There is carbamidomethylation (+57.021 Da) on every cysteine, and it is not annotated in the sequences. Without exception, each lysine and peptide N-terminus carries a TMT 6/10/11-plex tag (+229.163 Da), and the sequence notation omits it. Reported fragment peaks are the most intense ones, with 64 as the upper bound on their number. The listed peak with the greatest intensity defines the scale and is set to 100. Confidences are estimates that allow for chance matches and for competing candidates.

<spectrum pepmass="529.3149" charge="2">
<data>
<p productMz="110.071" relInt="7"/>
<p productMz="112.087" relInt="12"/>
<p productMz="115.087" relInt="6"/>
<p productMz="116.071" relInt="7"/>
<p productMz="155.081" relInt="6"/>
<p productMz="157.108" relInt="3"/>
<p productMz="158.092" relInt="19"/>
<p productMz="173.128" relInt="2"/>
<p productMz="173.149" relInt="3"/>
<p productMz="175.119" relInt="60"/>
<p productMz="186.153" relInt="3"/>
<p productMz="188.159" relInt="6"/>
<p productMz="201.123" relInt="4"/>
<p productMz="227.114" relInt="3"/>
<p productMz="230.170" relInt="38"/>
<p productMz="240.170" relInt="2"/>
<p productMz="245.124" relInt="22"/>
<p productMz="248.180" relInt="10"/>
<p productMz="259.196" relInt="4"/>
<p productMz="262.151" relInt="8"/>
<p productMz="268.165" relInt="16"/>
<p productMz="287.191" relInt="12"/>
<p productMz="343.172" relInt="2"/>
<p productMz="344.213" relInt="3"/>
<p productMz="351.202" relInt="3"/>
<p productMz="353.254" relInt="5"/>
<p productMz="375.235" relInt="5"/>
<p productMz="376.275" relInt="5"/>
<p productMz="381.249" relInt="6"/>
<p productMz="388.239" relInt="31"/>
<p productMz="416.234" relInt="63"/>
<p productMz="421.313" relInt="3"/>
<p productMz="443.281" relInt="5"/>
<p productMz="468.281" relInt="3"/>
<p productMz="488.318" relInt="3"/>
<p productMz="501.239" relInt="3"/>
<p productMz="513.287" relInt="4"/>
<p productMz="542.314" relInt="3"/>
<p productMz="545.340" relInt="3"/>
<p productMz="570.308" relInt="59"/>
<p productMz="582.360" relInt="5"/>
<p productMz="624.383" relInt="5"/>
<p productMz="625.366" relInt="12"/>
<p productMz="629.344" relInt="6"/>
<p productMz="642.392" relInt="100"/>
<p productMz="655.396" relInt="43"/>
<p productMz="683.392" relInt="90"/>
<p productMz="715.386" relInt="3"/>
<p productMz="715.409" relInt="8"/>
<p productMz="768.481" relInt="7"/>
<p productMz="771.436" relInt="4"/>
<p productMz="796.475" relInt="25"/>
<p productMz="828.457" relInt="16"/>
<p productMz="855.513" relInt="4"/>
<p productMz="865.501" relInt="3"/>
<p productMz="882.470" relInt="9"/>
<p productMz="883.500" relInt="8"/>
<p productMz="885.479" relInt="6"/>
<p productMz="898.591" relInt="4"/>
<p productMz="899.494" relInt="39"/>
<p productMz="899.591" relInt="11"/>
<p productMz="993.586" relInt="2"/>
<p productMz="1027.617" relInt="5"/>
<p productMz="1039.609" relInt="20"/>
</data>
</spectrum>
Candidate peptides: {"GEPGLLSR": "65%", "GEPGLISR": "30%"}
Mass alone cannot separate the I and L versions.
Measured neutral mass: 1056.615 Da
Identified fragments, taking the likeliest candidate: 112.087 R-17 immonium | 155.081 int PG | 157.108 y1-18 | 158.092 y1-17 | 173.128 int LS-28 | 175.119 y1 | 201.123 int LS | 230.170 intact tag | 245.124 y2-17 | 259.196 a1 | 262.151 y2 | 268.165 int PGL | 287.191 b1 | 375.235 y3 | 381.249 int PGLL | 388.239 a2 | 416.234 b2 | 468.281 int PGLLS | 488.318 y4 | 513.287 b3 | 542.314 a4 | 545.340 y5 | 570.308 b4 | 624.383 y6-18 | 625.366 y6-17 | 642.392 y6 | 655.396 a5 | 683.392 b5 | 768.481 a6 | 771.436 y7 | 796.475 b6 | 855.513 a7 | 865.501 b7-18 | 883.500 b7

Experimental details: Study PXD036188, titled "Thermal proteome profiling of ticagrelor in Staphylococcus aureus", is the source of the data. Sample organism: Staphylococcus aureus. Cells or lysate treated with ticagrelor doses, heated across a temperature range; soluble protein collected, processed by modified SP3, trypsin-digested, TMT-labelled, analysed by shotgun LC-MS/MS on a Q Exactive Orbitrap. Digestion: trypsin. Instrument used: Q Exactive.